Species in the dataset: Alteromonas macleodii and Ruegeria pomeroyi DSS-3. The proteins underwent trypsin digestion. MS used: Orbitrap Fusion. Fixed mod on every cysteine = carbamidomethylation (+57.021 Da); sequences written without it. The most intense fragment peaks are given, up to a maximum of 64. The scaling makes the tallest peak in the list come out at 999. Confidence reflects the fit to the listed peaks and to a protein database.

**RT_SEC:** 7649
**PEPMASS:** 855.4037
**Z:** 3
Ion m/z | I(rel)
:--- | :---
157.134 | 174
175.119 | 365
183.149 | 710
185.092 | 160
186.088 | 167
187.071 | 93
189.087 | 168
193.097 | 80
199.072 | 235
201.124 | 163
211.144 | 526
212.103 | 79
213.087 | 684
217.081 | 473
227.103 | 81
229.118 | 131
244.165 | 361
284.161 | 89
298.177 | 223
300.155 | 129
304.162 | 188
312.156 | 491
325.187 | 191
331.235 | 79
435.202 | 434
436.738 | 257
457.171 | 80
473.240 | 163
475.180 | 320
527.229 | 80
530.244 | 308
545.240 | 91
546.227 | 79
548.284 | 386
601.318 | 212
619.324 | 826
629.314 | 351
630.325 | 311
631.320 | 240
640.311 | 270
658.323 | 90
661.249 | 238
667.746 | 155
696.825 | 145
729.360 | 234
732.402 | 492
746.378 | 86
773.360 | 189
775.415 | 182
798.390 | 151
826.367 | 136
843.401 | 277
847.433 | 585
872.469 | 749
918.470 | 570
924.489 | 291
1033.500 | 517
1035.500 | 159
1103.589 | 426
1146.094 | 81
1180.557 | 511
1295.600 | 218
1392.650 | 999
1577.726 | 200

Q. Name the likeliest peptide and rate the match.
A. DTIPLSCSIANPDFDADIALMER - 99%

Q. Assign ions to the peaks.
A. 1392.650 y(12) | 619.324 y(5) | 183.149 int(IP-CO) | 213.087 int(PD) | 847.433 y(7) | 918.470 y(8) | 211.144 int(IP) | 1033.500 y(9) | 1180.557 y(10) | 732.402 y(6) | 312.156 b(3)-H2O | 217.081 b(2) | 435.202 y(3) | 548.284 y(4) | 175.119 y(1) | 475.180 int(PDFD) | 661.249 int(PDFDAD) | 199.072 b(2)-H2O | 298.177 int(PLS) | 1295.600 y(11) | 601.318 y(5)-H2O | 1577.726 y(14) | 304.162 y(2) | 189.087 a(2) | 186.088 int(AN) | 201.124 int(LS) | 185.092 int(PD-CO) | 696.825 y(12)^2 | 229.118 int(DI) | 300.155 int(ADI) | 187.071 int(DA) | 545.240 int(PLSCS) | 658.323 int(PLSCSI) | 212.103 int(NP)

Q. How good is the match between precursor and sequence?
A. m/z (calc) = 855.4051; error = -1.6 ppm.